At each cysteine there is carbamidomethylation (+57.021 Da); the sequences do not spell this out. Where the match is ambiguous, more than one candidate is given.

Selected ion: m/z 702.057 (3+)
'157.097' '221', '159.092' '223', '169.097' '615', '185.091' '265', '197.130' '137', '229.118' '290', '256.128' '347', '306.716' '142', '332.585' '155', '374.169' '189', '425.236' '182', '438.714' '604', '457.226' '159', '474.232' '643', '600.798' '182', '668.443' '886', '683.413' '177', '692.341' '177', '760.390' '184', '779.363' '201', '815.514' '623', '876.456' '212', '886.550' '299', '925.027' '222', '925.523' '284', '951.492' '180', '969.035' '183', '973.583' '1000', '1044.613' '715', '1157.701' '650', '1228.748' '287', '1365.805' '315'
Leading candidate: APSPDTAVHALASAFGPLLLR
ID confidence: secure, 99%
Chemical formula: C96H154N26O27
Share of listed intensity explained: 76%
Species: Mus musculus
Precursor neutral mass: 2103.149 Da
Residues the ladder does not order: A1-P2, P4-V8, G16-R21
Marked peaks: 973.583 (y(9)) | 668.443 (y(6)) | 1044.613 (y(10)) | 1157.701 (y(11)) | 474.232 (b(10)^2) | 815.514 (y(7)) | 169.097 (b(2)) | 438.714 (b(9)^2) | 256.128 (b(3)) | 1365.805 (y(13)) | 886.550 (y(8)) | 1228.748 (y(12)) | 925.523 (y(18)^2 13C) | 185.091 (internal PS) | 925.027 (y(18)^2) | 157.097 (internal PS-CO) | 600.798 (b(13)-H2O^2) | 683.413 (y(13)^2)

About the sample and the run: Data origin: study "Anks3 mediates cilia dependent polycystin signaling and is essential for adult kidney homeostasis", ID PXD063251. The sample comes from Mus musculus. Conditions of this sample: strain: Pkd1 flox/flox; Pax8rtTA; TetOCre; material: primary kidney cell culture; extract: anti-Anks3 immunoprecipitate, 75 kDa gel band. Protein digestion was performed with trypsin. Spectrometer: Q Exactive Plus.